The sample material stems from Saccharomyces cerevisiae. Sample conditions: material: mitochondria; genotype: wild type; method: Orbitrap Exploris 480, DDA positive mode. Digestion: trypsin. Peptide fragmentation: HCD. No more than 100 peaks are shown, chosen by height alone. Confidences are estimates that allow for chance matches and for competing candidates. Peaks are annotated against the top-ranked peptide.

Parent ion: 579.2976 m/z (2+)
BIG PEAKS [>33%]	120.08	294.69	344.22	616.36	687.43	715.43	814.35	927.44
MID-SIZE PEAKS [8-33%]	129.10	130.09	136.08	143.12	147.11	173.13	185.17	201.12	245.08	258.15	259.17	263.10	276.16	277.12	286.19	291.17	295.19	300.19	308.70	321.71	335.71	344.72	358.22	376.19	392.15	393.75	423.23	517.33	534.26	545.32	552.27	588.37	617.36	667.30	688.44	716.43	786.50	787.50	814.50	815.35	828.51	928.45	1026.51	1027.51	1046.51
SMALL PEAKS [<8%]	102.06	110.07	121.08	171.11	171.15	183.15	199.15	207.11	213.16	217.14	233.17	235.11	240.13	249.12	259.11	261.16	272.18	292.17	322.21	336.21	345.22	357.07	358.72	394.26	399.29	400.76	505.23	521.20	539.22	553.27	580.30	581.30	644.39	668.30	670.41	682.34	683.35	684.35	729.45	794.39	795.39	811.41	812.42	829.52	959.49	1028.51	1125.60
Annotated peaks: 147.11: y1 +K; 291.17: y3 +SG; 682.34: y6 +DYL; 201.12: b2 +LS; 129.10: y1-18; 130.09: y1-17; 173.13: a2; 120.08: imm(F); 136.08: imm(Y); 121.08: imm(F)+i
Likeliest peptide: LSFQDYLSGK
Probability: 0.90
Modified residues: none; Formula: C53H80N12O17; Calculated mass: 1156.5764 Da; Cleavages seen: 4 of 9; Observed mass: 1156.581 Da; Residues whose order the peaks leave open: L1-S2, F3-Q4, D5-L7, S8-G9